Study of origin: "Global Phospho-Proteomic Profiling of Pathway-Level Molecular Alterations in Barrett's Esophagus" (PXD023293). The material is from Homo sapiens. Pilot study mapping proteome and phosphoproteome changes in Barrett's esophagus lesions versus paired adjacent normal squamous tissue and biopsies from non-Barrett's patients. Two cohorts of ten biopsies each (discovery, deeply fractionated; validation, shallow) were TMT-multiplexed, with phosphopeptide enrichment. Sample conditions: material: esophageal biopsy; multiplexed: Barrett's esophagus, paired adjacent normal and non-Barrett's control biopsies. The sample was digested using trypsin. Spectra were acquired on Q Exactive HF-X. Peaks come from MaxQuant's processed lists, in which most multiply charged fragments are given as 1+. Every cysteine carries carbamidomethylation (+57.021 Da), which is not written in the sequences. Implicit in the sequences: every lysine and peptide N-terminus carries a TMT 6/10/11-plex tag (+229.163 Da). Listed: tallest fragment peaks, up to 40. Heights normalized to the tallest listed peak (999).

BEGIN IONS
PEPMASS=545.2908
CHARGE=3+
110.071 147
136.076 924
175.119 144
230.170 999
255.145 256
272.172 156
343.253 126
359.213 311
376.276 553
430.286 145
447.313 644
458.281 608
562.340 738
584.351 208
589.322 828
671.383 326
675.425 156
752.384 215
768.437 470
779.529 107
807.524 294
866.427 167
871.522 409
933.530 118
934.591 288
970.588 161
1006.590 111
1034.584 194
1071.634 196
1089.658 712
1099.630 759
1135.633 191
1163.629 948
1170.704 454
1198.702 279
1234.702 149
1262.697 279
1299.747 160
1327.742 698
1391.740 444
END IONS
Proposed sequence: EVMYNPSAQLPR
Estimated confidence: 0.99
PTMs: only the fixed ones | Formula: C69[13C]4H117N18[15N]O21S | Bonds covered: 9 of 11 | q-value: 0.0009 | Species: Homo sapiens
Peaks accounted for:
| m/z | ion |
|---|---|
| 136.076 | immonium Y |
| 175.119 | y1+ |
| 230.170 | tag ion |
| 255.145 | y2-NH3+ |
| 272.172 | y2+ |
| 359.213 | b1+ |
| 430.286 | a2+ |
| 458.281 | b2+ |
| 584.351 | y5+ |
| 589.322 | b3+ |
| 671.383 | y6+ |
| 752.384 | b4+ |
| 768.437 | y7+ |
| 866.427 | b5+ |